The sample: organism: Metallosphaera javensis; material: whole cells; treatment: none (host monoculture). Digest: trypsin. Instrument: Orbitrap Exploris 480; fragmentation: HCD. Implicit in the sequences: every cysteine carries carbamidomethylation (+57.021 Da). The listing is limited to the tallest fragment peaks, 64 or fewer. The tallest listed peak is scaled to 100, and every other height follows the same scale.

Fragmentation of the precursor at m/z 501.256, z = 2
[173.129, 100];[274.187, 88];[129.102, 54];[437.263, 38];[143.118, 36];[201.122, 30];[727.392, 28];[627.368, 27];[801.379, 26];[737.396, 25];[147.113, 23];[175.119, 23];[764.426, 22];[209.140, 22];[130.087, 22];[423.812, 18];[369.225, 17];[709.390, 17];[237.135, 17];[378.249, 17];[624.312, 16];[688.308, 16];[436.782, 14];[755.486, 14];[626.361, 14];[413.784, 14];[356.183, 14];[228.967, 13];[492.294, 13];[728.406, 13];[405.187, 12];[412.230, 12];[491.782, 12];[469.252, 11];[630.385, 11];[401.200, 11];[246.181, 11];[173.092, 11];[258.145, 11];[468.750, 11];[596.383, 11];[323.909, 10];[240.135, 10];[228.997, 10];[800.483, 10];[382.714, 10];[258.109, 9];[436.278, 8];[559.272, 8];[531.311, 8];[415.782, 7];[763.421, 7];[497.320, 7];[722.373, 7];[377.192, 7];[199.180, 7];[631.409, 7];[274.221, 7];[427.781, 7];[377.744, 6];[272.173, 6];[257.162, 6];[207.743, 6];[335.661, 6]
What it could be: {"SLIEM(+15.99)HQK": "98%"}
Formula: C42H72N12O14S
Intensity explained: 33%
Bonds covered: 5 of 7
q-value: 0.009
Observed mass: 1000.497 Da
Order not fixed by the main ion series: S1-L2, H6-Q7
What each peak is: {"129.102": "y1-H2O", "130.087": "y1-NH3", "147.113": "y1", "173.129": "a2", "201.122": "b2", "257.162": "y2-H2O", "258.145": "y2-NH3", "401.200": "y6^2+", "412.230": "y3", "559.272": "y4", "624.312": "y5-CH4SO", "688.308": "y5", "737.396": "y6-CH4SO", "801.379": "y6"}